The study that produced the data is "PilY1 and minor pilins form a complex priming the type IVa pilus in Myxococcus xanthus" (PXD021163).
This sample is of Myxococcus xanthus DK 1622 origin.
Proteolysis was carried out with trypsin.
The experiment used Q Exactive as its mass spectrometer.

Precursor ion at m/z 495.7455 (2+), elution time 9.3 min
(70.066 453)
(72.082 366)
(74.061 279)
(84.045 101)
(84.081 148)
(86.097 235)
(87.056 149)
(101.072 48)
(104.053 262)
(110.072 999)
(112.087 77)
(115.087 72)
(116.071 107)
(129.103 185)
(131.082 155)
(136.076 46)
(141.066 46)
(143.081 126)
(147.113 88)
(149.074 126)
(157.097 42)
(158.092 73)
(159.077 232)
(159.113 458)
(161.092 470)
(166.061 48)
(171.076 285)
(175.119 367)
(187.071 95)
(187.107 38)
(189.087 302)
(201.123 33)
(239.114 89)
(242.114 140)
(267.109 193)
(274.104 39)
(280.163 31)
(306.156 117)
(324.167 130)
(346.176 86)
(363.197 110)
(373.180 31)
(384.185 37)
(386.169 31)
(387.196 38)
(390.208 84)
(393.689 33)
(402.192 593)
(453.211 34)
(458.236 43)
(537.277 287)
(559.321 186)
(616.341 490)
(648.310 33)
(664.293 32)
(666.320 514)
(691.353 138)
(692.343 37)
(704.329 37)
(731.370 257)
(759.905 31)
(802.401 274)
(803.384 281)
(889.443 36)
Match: TSADGPVSTR (0.98)
Chemical formula: C39H67N13O17
Share of listed intensity explained: 39%
Bond coverage: 7 of 9
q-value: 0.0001
Protein match: Gamma-glutamylcyclotransferase (MXAN_3680, Q1D656)
Protein positions: 138-147
Precursor neutral mass: 989.476 Da
Interpreted peaks:
mz,ion
70.066,immonium P
72.082,immonium V
74.061,a1+
112.087,immonium R-NH3
158.092,y1-NH3+
161.092,a2+
171.076,b2-H2O+
175.119,y1+
189.087,b2+
242.114,b3-H2O+
274.104,int SAD
280.163,y5++
346.176,y3-NH3+
363.197,y3+
559.321,y5+
616.341,y6+
731.370,y7+
802.401,y8+
889.443,y9+